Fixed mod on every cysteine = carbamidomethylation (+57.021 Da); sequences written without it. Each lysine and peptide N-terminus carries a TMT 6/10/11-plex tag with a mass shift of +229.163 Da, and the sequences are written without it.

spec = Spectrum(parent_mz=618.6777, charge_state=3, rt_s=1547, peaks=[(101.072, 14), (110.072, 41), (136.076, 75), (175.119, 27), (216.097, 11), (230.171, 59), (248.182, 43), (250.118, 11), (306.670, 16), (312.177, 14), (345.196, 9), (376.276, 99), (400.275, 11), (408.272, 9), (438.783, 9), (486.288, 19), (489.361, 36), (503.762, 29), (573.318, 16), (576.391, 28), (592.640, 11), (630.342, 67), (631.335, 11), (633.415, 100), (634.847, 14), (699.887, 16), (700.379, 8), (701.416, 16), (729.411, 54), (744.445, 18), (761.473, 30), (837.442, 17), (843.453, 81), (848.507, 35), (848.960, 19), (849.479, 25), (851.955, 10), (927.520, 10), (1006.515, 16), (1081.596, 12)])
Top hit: GAQSGVNYSQGSLK
How sure: 0.99
Modified residues: only the fixed ones
Theoretical neutral mass: 1853.0049 Da
Explained intensity: 68%
Precursor neutral mass: 1853.011 Da
Order taken from the database: G1-Q3
Assignments: 101.072 Q immonium; 136.076 Y immonium; 216.097 internal QS; 230.171 intact tag; 376.276 y_1; 486.288 b_3; 489.361 y_2; 573.318 b_4; 576.391 y_3; 630.342 b_5; 633.415 y_4; 701.416 a_6; 729.411 b_6; 744.445 y_5-NH3; 761.473 y_5; 843.453 b_7; 848.507 y_6; 1006.515 b_8

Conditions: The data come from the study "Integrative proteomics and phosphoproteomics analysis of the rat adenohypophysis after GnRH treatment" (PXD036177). Species: Rattus norvegicus. Experimental condition: material: adenohypophysis; multiplexed conditions: negative control and GnRH (gonadorelin) treated. Digest: trypsin. Mass spectrometer Q Exactive HF, fragmentation HCD.